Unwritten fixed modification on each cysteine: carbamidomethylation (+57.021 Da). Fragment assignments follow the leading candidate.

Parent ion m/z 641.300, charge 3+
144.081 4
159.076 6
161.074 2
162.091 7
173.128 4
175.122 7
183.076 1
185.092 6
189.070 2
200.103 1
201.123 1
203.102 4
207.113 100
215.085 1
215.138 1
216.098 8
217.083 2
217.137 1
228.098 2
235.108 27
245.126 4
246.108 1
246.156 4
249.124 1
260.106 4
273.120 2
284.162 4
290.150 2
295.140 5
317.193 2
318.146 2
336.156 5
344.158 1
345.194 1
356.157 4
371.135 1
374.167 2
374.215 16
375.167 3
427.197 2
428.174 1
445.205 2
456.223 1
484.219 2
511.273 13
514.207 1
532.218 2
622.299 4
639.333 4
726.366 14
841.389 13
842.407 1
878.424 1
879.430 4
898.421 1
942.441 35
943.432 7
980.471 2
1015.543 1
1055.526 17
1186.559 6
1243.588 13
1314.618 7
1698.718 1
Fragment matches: 175.12 is y_1 +R | 246.16 is y_2 +A | 317.19 is y_3 +A | 374.22 is y_4 +G | 511.27 is y_5 +H | 639.33 is y_6 +Q | 726.37 is y_7 +S | 841.39 is y_8 +D | 942.44 is y_9 +T | 1055.53 is y_10 +I | 1186.56 is y_11 +M | 1243.59 is y_12 +G | 622.30 is y_12^2 | 1314.62 is y_13 +A | 235.11 is b_2 +SF | 336.16 is b_3 +T | 318.15 is b_3-H2O | 375.17 is b_4-H2O | 207.11 is a_2 | 159.08 is int. TG | 161.07 is int. GM-CO | 189.07 is int. GM | 200.10 is int. QA | 215.14 is int. IT | 216.10 is int. SQ | 217.08 is int. TD | 228.10 is int. TGS-H2O | 246.11 is int. TGS | 249.12 is int. FT | 260.11 is int. AGM | 273.12 is int. GSQ | 344.16 is int. GSQA | 374.17 is int. TGSQ
Rank 1: SFTGSQAGMITDSQHGAAR (0.99)
Explained intensity: 80%; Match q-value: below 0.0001; Neutral mass: 1920.878 Da; Residues the ladder does not order: S1-F2, G4-Q6

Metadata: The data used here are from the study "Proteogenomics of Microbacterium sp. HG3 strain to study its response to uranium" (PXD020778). The sample originates from Microbacterium sp. Protein cleavage by trypsin. Recorded on Q Exactive HF.